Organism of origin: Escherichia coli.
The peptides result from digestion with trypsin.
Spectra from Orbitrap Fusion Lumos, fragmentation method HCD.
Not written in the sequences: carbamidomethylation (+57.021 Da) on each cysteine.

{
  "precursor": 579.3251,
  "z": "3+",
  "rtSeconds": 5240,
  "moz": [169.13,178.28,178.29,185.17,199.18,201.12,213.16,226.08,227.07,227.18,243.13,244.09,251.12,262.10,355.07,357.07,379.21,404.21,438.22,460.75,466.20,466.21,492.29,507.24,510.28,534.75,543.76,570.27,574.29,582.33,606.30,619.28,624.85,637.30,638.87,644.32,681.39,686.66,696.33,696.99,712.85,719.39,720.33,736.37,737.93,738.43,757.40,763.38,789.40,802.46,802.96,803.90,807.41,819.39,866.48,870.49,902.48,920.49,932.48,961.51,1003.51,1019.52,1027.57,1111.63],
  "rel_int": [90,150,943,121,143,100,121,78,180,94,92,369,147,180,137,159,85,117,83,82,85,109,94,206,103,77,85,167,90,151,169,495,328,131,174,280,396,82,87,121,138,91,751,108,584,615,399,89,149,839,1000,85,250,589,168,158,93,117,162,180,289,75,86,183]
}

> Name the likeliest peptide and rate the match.
  RAMLN(deam)GILLQHLLEN 85%

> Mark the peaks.
802.96 = b14^2 isotope; 802.46 = b14^2; 738.43 = b13^2 isotope; 737.93 = b13^2; 757.40 = b7; 681.39 = b12^2; 244.09 = y2-18; 624.85 = b11^2; 644.32 = b6; 1111.63 = b10; 262.10 = y2; 866.48 = y7; 570.27 = b5-17; 870.49 = b8; 736.37 = y6-17; 492.29 = b9^2; 379.21 = b7^2

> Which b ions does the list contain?
b6, b7, b8, b9, b10, b11, b12, b13 and b14.

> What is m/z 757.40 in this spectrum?
The ion b7 accounts for m/z 757.40: the first 7 residues (RAMLNGI), charge 1+.